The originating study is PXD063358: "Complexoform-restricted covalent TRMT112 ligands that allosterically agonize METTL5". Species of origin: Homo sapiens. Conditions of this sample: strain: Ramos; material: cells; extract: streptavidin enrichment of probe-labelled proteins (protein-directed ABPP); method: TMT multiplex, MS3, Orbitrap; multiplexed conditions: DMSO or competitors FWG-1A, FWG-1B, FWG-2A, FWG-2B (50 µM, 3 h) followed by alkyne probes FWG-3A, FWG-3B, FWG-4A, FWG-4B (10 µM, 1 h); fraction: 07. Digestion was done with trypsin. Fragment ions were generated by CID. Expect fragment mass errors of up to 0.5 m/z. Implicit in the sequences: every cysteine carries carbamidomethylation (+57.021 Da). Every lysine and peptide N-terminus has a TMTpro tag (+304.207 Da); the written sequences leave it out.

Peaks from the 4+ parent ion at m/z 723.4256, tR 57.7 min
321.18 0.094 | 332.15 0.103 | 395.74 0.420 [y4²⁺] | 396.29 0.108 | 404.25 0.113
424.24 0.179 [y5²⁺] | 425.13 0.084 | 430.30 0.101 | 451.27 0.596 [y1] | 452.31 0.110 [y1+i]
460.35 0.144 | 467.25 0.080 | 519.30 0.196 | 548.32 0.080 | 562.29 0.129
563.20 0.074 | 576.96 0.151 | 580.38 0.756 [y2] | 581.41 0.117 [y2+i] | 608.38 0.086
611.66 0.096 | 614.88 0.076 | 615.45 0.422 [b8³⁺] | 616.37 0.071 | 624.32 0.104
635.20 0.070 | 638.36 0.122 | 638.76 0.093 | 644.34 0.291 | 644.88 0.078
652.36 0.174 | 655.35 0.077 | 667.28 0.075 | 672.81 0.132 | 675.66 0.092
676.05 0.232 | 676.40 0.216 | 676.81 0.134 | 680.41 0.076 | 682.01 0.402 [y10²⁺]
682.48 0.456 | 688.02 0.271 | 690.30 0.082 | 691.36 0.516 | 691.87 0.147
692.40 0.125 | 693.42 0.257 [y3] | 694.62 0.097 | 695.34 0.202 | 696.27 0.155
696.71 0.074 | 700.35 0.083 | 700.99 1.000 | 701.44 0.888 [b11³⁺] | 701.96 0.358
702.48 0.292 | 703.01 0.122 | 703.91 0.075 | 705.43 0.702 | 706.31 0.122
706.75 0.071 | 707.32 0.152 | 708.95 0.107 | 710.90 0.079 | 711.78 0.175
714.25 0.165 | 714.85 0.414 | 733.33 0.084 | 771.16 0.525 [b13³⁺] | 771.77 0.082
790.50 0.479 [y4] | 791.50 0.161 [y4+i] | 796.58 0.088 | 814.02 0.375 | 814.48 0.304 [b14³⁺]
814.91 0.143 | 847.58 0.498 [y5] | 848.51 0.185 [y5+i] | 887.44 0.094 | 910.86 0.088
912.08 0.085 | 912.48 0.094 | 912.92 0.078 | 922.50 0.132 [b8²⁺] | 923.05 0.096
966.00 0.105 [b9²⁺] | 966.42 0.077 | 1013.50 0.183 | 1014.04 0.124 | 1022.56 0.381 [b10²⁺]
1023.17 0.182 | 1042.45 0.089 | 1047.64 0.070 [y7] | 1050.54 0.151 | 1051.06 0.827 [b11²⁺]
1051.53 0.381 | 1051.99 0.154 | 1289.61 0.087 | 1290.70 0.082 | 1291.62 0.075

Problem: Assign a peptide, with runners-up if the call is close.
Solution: KKDDETVDSLGPLEK (99%)

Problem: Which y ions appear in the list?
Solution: y1, y2, y3, y4, y5, y7 and y10.

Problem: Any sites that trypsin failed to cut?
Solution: Uncut after K1 and K2; total 2.